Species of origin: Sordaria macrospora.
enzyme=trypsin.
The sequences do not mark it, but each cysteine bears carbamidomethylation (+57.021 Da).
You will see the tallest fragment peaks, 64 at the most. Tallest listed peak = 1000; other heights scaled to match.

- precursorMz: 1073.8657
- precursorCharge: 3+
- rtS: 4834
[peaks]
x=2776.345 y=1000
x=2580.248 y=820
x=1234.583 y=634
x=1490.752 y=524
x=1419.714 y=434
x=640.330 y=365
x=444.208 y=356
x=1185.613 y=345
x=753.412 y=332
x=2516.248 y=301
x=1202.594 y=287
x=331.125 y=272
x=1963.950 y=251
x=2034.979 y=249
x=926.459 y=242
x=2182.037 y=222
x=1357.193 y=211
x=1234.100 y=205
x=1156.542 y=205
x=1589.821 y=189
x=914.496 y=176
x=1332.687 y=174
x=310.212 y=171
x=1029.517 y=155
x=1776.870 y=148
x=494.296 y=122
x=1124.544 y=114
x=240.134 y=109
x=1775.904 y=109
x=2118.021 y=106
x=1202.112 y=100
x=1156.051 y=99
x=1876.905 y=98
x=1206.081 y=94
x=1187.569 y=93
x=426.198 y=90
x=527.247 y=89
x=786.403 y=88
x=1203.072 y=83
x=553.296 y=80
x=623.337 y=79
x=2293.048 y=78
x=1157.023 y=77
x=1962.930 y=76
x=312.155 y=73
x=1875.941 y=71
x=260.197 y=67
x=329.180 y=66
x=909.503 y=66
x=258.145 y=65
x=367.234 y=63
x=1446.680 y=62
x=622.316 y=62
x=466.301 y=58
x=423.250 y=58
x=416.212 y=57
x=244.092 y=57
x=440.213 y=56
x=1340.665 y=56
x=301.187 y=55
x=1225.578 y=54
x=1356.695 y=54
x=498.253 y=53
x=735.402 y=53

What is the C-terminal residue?
Lysine, written K.

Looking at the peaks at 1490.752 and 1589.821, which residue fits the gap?
Peak-to-peak difference 99.069; matches valine (V), residue mass 99.068.

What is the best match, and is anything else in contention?
LSGADPVLGVEM[Oxidation]ASTGEVASFGVDKYEAYLK
Match probability: 0.99
Lower-ranked matches: -

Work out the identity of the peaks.
240.134: b3-H2O; 244.092: int(GAD); 258.145: b3; 260.197: y2; 301.187: a4; 310.212: int(PVL); 312.155: int(DPV); 329.180: b4; 331.125: int(SGAD); 367.234: int(PVLG); 416.212: a5; 426.198: b5-H2O; 444.208: b5; 466.301: int(PVLGV); 494.296: y4; 622.316: b7-H2O; 623.337: y5; 640.330: b7; 735.402: b8-H2O; 753.412: b8; 786.403: y6; 909.503: b10; 914.496: y7; 1029.517: y8; 1156.051: y21 2+; 1156.542: y21 2+ M+1; 1185.613: y10; 1225.578: y23-NH3 2+; 1234.100: y23 2+; 1332.687: y11; 1419.714: y12; 1490.752: y13; 1589.821: y14; 1775.904: y16; 1963.950: y18; 2034.979: b21; 2182.037: y20; 2293.048: y21-H2O; 2516.248: y24-CH4SO; 2580.248: y24; 2776.345: y26